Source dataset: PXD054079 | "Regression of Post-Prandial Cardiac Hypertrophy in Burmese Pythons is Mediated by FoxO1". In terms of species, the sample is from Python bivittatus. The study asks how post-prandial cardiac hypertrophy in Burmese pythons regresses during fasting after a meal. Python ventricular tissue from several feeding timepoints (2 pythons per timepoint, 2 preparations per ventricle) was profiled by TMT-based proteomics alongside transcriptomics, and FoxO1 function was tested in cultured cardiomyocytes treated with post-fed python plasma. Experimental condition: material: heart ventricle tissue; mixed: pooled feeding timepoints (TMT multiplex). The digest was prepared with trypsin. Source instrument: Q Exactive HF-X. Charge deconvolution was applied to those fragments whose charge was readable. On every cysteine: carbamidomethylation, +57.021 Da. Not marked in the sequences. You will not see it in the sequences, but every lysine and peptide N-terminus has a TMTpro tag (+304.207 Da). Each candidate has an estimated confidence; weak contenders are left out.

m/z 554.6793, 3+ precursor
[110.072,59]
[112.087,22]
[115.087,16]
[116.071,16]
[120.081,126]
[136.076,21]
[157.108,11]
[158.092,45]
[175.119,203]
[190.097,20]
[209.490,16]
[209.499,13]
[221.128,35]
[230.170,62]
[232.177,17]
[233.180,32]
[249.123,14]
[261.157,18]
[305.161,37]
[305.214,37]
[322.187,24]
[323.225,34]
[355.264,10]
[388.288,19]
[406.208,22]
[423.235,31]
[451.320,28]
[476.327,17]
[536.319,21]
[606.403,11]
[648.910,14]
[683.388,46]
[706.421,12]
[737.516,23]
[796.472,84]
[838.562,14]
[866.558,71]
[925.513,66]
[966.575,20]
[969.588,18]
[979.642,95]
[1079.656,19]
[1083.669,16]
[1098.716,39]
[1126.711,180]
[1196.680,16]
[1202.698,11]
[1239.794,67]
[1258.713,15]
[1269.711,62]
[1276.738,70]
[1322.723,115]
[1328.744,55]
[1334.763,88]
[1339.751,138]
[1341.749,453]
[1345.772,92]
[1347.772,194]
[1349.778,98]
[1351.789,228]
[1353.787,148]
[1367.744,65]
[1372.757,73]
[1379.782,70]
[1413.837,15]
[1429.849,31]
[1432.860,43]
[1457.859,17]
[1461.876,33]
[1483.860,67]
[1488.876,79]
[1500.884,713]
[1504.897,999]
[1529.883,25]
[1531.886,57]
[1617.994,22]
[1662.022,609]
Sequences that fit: {"KEIFITFR": "99%"}
Mods: only the fixed ones
Formula: C67[13C]14H130N14[15N]4O18
Monoisotopic mass: 1661.0162 Da
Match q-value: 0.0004
Protein match: DnaJ homolog subfamily A member 3, mitochondrial (DNAJA3, A0A9F3QUR9)
Protein positions: 113-120
Organism: Python bivittatus
Observed mass: 1661.016 Da
Stretches of unproven order: none
Ion assignments:
112.087	immonium R-NH3
120.081	immonium F
157.108	y1-H2O
158.092	y1-NH3
175.119	y1
305.161	y2-NH3
305.214	whole tag
322.187	y2
406.208	y3-NH3
423.235	y3
536.319	y4
683.388	y5
737.516	b1
796.472	y6
838.562	a2
866.558	b2
925.513	y7
979.642	b3
1098.716	a4
1126.711	b4
1239.794	b5
1662.022	parent